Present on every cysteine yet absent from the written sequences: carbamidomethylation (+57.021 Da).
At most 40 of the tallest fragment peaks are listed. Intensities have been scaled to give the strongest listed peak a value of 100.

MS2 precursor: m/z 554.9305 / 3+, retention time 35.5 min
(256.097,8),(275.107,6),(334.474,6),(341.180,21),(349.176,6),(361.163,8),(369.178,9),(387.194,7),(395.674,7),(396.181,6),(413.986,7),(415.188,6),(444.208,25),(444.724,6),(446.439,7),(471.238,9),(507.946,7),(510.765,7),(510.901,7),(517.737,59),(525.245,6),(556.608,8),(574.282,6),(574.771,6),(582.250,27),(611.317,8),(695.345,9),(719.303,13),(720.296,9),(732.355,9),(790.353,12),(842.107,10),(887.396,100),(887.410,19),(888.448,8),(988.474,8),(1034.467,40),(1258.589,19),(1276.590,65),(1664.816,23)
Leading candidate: GDTIEIFPAHYEDR 0.99
Protein's organism: Caulobacter vibrioides; Stretches of unproven order: G1-T3, Y11-R14
Peak labels: [(887.40, "y7"), (1276.59, "y10"), (517.74, "y8++"), (1034.47, "y8"), (582.25, "y4"), (444.21, "y7++"), (1258.59, "y10-H2O"), (719.30, "y5"), (790.35, "y6"), (369.18, "b4-H2O"), (695.35, "y11++"), (256.10, "b3-H2O"), (387.19, "b4"), (395.67, "y6++"), (574.28, "y9++")]

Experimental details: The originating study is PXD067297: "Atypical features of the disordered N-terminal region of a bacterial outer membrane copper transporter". In terms of species, the sample is from Caulobacter vibrioides NA1000. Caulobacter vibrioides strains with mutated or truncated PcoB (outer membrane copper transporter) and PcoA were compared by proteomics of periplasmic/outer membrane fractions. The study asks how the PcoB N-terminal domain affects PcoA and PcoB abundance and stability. Sample conditions: strain: NA1000; medium: PYE. Cleavage enzyme: trypsin. The mass spectrometer was timsTOF Pro.